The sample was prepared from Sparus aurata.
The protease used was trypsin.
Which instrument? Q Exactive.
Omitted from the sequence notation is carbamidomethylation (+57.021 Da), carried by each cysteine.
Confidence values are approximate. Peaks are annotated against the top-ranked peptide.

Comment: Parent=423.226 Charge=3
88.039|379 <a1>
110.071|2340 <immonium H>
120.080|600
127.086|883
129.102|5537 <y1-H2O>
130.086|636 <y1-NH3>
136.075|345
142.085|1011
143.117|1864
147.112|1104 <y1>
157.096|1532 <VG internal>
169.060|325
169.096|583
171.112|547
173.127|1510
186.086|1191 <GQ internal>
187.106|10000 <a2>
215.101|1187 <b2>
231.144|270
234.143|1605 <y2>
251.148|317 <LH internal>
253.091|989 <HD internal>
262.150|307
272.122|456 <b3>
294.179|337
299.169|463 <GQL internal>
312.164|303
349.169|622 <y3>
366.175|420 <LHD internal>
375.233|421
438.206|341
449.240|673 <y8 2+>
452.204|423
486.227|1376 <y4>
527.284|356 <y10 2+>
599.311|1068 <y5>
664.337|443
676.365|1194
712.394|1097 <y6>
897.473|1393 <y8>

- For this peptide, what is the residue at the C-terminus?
  Lysine, K.

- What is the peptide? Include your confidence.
  DVGVGQLLHDSK
How sure: 99%

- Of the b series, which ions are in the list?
  b2 and b3.

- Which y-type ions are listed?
  y1, y2, y3, y4, y5, y6, y8 and y10.

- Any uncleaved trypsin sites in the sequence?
  Zero missed sites.

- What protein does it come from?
  Cytosolic non-specific dipeptidase (CNDP2, A0A671W6L7), residues 290 to 301.